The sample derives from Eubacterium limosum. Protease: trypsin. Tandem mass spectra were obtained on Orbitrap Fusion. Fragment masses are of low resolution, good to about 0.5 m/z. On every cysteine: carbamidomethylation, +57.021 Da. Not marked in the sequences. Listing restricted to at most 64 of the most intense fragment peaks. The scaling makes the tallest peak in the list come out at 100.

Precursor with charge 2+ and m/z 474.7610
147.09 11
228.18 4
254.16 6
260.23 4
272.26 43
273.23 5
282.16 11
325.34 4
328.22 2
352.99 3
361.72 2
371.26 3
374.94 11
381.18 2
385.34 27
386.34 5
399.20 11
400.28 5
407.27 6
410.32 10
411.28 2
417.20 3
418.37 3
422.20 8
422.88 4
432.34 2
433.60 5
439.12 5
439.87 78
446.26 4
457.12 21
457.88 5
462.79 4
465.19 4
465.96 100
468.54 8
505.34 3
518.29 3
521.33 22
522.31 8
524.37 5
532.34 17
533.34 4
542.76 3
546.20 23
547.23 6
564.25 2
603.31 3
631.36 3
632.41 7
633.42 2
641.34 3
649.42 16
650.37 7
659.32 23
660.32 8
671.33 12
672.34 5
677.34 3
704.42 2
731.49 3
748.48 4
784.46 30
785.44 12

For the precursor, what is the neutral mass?
It is 947.507 Da, since (m/z − 1.00728) × 2 gives that value.

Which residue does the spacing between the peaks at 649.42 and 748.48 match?
Delta = 99.06; match: valine (V) (residue mass 99.07).

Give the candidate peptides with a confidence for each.
* EAVQNFIK - 99%

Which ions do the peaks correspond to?
y1 +K 147.09
y2 +I 260.23
y3 +F 407.27
y4 +N 521.33
y5 +Q 649.42
y6 +V 748.48
y6²⁺ 374.94
y5-NH3 632.41
y6-NH3 731.49
b3-H2O 282.16
b6-H2O 671.33
b7-H2O 784.46
a3 272.26
y7²⁺ or b4-H2O 410.32
p-H2O²⁺ 465.96
y4 13C 522.31
y5-NH3 13C 633.42
y5 13C 650.37

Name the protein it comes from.
ABC transporter substrate-binding protein (B2M23_08740, A0AAC9W369), residues 293 to 300; number of other genes with the same peptide: 1.

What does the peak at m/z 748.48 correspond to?
m/z 748.48 is due to y6, that is, the last 6 residues (VQNFIK), charge 1+.

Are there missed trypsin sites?
Missed cleavages: none.

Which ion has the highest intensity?
The peak at m/z 465.96 is the ion p-H2O²⁺, which here means the whole peptide after loss of water.